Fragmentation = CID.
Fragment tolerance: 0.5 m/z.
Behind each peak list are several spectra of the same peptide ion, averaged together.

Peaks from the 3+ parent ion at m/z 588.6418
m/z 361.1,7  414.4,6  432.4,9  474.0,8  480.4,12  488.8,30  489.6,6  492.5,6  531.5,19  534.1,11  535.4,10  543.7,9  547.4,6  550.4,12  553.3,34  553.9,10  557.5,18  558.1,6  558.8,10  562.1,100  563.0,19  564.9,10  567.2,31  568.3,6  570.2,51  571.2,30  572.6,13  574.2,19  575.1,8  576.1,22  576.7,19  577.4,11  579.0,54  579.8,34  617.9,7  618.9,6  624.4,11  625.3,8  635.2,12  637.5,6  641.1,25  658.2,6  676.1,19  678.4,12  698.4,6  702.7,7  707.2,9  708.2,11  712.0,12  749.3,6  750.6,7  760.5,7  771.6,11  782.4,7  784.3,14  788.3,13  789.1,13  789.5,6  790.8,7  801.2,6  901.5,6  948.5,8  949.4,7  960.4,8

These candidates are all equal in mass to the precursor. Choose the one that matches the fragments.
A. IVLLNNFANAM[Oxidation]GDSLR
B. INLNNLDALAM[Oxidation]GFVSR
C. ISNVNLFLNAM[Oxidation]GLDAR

Answer: C (ISNVNLFLNAM[Oxidation]GLDAR).

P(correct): 99%
What each peak is: 361.1 y3, 414.4 b4, 432.4 y8++, 488.8 y9++, 543.7 b10++, 562.1 y10++, 624.4 b6-NH3, 676.1 y12++, 678.4 y6, 749.3 y7, 782.4 y14++, 788.3 b7, 901.5 b8